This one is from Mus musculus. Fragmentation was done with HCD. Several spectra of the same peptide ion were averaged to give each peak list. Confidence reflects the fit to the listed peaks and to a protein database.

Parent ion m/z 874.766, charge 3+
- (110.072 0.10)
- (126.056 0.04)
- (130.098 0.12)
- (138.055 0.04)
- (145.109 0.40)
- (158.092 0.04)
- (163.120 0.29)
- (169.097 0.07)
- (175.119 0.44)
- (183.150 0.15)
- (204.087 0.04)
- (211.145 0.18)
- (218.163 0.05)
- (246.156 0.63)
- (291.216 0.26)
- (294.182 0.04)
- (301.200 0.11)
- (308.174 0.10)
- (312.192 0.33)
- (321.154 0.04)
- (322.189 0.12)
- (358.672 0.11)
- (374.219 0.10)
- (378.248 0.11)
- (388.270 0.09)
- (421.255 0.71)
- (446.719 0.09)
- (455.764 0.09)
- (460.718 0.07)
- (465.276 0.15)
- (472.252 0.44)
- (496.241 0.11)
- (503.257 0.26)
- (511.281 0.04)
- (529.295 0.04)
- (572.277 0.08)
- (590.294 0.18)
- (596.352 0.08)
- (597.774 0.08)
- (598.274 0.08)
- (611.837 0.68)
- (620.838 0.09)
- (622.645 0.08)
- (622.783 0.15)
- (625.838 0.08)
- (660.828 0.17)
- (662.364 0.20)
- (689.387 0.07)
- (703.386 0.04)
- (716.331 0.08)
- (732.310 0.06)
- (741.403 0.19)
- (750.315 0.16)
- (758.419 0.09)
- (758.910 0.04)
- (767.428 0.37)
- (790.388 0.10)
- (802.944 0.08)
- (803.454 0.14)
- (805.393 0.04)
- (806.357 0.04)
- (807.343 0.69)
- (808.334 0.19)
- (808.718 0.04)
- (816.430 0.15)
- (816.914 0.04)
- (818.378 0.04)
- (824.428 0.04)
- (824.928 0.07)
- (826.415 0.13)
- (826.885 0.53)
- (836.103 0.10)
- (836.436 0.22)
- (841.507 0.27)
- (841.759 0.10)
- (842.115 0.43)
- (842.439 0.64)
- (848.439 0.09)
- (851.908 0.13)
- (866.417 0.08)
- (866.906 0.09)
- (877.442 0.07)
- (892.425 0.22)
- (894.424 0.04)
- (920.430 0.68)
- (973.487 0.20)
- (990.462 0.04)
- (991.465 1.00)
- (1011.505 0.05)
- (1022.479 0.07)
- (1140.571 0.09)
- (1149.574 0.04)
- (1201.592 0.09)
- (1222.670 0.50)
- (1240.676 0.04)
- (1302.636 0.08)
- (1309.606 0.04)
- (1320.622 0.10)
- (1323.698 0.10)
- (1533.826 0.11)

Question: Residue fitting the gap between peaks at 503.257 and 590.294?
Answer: Gap of 87.037 observed, consistent with residue mass 87.032 for serine (S).

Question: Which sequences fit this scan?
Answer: (+144.10)-TQESC(+57.02)GIAPLTPSQS(+79.97)PK(+144.10)PEAR
Chance of being right: 95%
Close rivals: (+144.10)-TQESC(+57.02)GIAPLTPS(+79.97)QSPK(+144.10)PEAR - 5%
The site of the modification is ambiguous.

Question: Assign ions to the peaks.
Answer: 145.109 -> cleaved tag; 158.092 -> y1-NH3; 169.097 -> int. AP; 175.119 -> y1; 183.150 -> int. PL-CO; 211.145 -> int. PL; 218.163 -> a1; 246.156 -> b1; 294.182 -> int. PLT-H2O; 312.192 -> int. PLT; 374.219 -> b2; 421.255 -> y6²⁺; 455.764 -> y7-H3PO4²⁺; 472.252 -> y4; 496.241 -> y7-NH3²⁺; 503.257 -> b3; 572.277 -> b4-H2O; 590.294 -> b4; 596.352 -> int. PK(+144.10)PE; 611.837 -> y10-H3PO4²⁺; 660.828 -> y10²⁺; 662.364 -> y11-H3PO4²⁺; 732.310 -> b5-H2O; 750.315 -> b5; 767.428 -> y13-H3PO4²⁺; 802.944 -> y14-H3PO4²⁺; 803.454 -> y14-H3PO4²⁺ iso1; 807.343 -> b6; 808.334 -> b6 iso1; 816.430 -> y13²⁺; 841.507 -> y6; 842.115 -> precursor-H3PO4³⁺; 842.439 -> precursor-H3PO4³⁺ iso1; 892.425 -> a7; 920.430 -> b7; 991.465 -> b8; 1201.592 -> b10; 1222.670 -> y10-H3PO4; 1302.636 -> b11; 1320.622 -> y10; 1323.698 -> y11-H3PO4; 1533.826 -> y13-H3PO4

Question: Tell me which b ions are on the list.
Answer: b1, b2, b3, b4, b5, b6, b7, b8, b10 and b11.

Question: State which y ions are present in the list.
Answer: y1, y4, y6, y10 and y13.

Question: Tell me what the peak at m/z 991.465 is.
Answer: For m/z 991.465, the assignment is b8: the first 8 residues (TQESCGIA), charge 1+.

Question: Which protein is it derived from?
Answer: Heat shock 70 kDa protein 12B (Hspa12b, Q9CZJ2), residues 32 to 52.